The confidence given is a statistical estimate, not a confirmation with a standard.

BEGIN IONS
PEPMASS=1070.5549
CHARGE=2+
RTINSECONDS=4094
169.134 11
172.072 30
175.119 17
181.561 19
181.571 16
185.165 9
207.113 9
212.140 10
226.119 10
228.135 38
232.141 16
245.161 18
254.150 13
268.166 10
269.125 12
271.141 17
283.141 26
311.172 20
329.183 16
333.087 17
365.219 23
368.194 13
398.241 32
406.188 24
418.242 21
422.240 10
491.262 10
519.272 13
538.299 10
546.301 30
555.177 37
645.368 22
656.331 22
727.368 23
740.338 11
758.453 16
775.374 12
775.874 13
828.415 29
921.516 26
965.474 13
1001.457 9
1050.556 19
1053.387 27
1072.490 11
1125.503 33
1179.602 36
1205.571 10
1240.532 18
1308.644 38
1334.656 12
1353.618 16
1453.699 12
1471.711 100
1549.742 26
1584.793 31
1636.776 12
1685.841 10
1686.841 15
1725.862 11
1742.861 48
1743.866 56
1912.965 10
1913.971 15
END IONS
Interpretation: GK(ac)K(ac)GTIYEEEYLVQSVGR
Probability correct: 0.90
Lower-ranked matches: none found
Modified residues: acetylation on K2 and acetylation on K3; Formula: C95H150N24O32; Monoisotopic mass: 2139.0848 Da; Error: +4.9 ppm; Share of listed intensity explained: 49%; From protein: Elongator complex protein 1 (IKI3, Q06706); Protein's organism: Saccharomyces cerevisiae
Peak identities:
1471.711,y12+
1743.866,y15+ M+1
1742.861,y15+
228.135,b2+
1308.644,y11+
1179.602,y10+
398.241,b3+
1584.793,y13+
546.301,y5+
921.516,y8+
645.368,y6+
418.242,y4+
311.172,internal-K(ac)GT-H2O
1050.556,y9+
175.119,y1+
758.453,y7+
329.183,internal-K(ac)GT
232.141,y2+
1913.971,y16+ M+1
1686.841,y14+ M+1
1453.699,y12-H2O+
538.299,b5-H2O+
1685.841,y14+
1912.965,y16+

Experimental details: This sample is of Saccharomyces cerevisiae origin. The sample: material: cells; medium: medium lacking leucine and uracil. Proteolysis: trypsin. Fragment spectra were generated by HCD and measured on Orbitrap Eclipse.